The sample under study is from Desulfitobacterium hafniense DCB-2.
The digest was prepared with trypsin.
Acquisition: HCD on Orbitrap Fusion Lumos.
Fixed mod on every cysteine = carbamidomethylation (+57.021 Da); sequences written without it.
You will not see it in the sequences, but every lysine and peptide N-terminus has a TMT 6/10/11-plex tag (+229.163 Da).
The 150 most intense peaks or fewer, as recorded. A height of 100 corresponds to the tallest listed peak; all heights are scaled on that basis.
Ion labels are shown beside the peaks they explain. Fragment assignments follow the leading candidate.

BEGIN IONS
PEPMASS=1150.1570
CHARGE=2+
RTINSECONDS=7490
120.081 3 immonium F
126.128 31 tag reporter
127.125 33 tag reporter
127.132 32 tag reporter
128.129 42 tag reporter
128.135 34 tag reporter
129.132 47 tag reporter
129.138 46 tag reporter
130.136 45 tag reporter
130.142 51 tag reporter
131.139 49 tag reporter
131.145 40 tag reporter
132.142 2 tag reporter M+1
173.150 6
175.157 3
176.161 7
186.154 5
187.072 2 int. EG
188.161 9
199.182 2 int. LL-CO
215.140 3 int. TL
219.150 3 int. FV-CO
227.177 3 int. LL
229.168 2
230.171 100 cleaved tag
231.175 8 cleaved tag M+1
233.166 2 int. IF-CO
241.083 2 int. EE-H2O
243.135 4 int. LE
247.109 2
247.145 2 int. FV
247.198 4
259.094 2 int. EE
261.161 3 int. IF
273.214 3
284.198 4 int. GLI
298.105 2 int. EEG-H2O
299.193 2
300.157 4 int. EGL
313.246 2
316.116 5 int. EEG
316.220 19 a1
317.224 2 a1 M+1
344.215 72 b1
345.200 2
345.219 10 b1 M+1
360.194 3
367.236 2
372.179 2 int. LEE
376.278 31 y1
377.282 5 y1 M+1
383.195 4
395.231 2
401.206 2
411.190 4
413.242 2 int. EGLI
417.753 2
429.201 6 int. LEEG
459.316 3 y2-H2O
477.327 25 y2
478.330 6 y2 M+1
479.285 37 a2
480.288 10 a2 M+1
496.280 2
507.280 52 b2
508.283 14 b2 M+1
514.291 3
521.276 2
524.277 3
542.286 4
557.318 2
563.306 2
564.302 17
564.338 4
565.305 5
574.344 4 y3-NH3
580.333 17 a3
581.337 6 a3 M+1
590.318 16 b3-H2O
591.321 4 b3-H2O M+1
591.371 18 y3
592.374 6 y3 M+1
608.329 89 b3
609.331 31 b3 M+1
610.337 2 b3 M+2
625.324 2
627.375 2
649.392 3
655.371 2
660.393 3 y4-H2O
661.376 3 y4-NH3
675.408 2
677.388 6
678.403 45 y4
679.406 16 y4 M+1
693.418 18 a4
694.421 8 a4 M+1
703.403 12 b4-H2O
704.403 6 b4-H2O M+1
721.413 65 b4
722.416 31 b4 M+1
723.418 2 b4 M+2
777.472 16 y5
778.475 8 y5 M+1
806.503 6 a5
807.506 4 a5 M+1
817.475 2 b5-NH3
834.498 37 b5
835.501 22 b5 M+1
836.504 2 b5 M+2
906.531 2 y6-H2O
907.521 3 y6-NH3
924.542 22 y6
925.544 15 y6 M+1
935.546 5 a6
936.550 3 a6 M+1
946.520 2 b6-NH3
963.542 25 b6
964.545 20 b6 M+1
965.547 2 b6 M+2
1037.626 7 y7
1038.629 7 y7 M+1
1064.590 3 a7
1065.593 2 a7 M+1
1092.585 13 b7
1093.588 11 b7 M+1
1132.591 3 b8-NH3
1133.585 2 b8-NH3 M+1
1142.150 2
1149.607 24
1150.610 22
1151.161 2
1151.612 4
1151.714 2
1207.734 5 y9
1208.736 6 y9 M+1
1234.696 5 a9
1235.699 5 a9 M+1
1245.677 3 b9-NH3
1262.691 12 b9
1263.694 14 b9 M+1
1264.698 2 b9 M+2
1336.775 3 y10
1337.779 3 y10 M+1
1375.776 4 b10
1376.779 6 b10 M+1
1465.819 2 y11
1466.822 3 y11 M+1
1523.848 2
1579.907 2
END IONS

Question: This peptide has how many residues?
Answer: Its length is 16 residues.

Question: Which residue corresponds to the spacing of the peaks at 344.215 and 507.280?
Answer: Observed difference: 163.065. Matching residue: tyrosine (Y). Residue mass: 163.063.

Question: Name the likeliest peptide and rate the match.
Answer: NYTLLEEGLIFVSNTK
Est. probability: 99%
Other contenders: none found